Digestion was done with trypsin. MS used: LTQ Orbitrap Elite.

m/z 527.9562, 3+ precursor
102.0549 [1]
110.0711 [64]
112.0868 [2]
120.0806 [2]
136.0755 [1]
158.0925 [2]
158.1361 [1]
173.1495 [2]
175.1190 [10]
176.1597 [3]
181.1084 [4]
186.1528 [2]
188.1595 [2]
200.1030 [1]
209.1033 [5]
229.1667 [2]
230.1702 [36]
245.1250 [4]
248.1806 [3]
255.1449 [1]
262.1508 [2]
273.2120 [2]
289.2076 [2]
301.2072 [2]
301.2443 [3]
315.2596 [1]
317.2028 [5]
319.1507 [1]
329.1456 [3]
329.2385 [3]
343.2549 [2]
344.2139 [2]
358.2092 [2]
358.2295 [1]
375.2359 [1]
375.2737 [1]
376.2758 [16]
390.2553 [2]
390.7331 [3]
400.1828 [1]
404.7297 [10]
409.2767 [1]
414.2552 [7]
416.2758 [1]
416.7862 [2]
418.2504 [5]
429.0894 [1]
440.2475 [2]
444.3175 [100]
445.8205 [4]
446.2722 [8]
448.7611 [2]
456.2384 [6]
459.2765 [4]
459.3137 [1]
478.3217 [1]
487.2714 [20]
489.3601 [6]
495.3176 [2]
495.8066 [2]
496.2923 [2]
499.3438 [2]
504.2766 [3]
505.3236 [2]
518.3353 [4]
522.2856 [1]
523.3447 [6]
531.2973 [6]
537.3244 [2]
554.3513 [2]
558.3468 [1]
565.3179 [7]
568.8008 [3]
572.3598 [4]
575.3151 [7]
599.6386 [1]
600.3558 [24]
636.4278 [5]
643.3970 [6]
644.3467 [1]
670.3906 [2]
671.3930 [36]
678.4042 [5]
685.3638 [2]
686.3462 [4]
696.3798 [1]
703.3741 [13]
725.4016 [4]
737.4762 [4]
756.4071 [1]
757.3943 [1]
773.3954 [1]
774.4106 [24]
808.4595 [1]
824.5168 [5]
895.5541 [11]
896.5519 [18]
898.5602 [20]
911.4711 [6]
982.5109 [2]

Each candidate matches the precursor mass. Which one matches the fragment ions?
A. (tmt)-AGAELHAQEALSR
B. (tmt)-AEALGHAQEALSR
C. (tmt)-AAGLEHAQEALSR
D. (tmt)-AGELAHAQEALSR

D
Compare the matched b and y ions: 17 for A, 16 for B, 16 for C and 20 for D.

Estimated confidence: confident
Matched peaks:
| m/z | ion |
|---|---|
| 102.05 | imm. E |
| 110.07 | imm. H |
| 112.09 | imm. R-NH3 |
| 158.09 | y1-NH3 |
| 175.12 | y1 |
| 181.11 | internal AH-CO |
| 200.10 | internal AQ |
| 209.10 | internal AH |
| 230.17 | tag ion |
| 245.13 | y2-NH3 |
| 262.15 | y2 |
| 273.21 | a1 |
| 301.21 | b1 |
| 329.15 | internal AQE |
| 358.21 | y3-NH3 |
| 358.23 | b2 |
| 375.24 | y3 |
| 400.18 | internal AQEA |
| 404.73 | b6²⁺ |
| 440.25 | b7²⁺ |
| 446.27 | y4 |
| 456.24 | y8²⁺ |
| 459.28 | a3 |
| 487.27 | b3 |
| 504.28 | b8²⁺ |
| 522.29 | precursor-NH3³⁺ |
| 568.80 | b9²⁺ |
| 572.36 | a4 |
| 575.32 | y5 |
| 600.36 | b4 |
| 643.40 | a5 |
| 671.39 | b5 |
| 685.36 | y6-H2O |
| 686.35 | y6-NH3 |
| 703.37 | y6 |
| 756.41 | y7-H2O |
| 774.41 | y7 |
| 808.46 | b6 |
| 911.47 | y8 |
| 982.51 | y9 |